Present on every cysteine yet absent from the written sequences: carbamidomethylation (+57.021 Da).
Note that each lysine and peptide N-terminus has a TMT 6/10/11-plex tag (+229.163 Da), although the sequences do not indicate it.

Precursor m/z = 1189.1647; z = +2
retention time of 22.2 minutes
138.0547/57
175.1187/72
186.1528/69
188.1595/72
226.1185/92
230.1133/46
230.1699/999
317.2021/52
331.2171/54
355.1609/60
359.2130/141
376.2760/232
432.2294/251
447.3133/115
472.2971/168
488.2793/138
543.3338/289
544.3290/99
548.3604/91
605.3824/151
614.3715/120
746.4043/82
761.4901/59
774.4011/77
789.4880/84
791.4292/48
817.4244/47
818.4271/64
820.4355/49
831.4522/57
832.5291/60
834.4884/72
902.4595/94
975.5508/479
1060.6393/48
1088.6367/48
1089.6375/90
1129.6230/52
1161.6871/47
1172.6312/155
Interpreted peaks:
y1 376.2760
y2 447.3133
y3 548.3604
y4 605.3824
y6 834.4884
b1 317.2021
b2 432.2294
b3 789.4880
b5 975.5508
b6 1088.6367
a3 761.4901
a6 1060.6393
internal-GTA 230.1133
internal-PQE 355.1609
internal-DKA 544.3290
whole tag 230.1699
First choice: SDKADLTPQETQGTAK
ID confidence: 0.99
Other possibilities: nothing close
Mods: only the fixed ones; Formula: C93[13C]12H176N23[15N]3O35; Precursor error: +1.8 ppm; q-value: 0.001; From protein: Breast carcinoma-amplified sequence 1 homolog (Bcas1, Q3ZB98); Measured neutral mass: 2376.315 Da

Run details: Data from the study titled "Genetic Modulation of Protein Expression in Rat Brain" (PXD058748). The origin of the sample is Rattus norvegicus. Peptides were generated by digestion with trypsin. Fragment spectra were generated by HCD and measured on Orbitrap Fusion.